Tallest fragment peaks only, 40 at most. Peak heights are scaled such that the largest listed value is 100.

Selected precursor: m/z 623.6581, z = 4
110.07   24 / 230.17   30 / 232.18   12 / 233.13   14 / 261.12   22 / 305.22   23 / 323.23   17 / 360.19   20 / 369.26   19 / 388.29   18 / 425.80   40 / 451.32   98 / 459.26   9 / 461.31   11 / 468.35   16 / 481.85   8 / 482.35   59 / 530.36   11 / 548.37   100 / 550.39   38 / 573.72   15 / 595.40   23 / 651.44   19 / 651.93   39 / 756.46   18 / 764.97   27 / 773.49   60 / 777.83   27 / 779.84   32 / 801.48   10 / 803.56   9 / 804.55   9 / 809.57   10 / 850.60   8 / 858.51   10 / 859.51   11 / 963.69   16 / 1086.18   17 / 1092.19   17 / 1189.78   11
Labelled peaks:
451.32,y(1) +K(tmtpro)
548.37,y(2) +P
773.49,y(4) +PQ
651.93,y(6)(2+) +PK(tmtpro)
764.97,y(8)(2+) +PE
369.26,b(1)(2+) +(tmtpro)-K(tmtpro)
850.60,b(2) +L
425.80,b(2)(2+)
963.69,b(3) +L
482.35,b(3)(2+)
1189.78,b(5) +PE
595.40,b(5)(2+)
573.72,b(7)(3+) +PK(tmtpro)
530.36,y(2)-18
756.46,y(4)-17
305.22,intact tag
Candidate peptides:
- (tmtpro)-K(tmtpro)LLPEPK(tmtpro)PQPK(tmtpro) [99%]
Mods: a TMTpro tag on the N-terminus, a TMTpro tag on K1, a TMTpro tag on K7 and a TMTpro tag on K11
Formula: C92[13C]28H203N19[15N]8O27
Theoretical neutral mass: 2490.6044 Da
Error: -0.4 ppm
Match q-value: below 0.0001
Source protein: Titin (Ttn, A2ASS6)
Protein positions: 12725-12735
Protein's organism: Mus musculus
Observed mass: 2490.603 Da

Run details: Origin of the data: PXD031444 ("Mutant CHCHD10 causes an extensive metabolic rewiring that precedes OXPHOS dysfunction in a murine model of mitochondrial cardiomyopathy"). Species sampled: Mus musculus. Sample details: material: heart. The digesting enzyme was trypsin. Instrument: Orbitrap Fusion Lumos; fragmentation: HCD.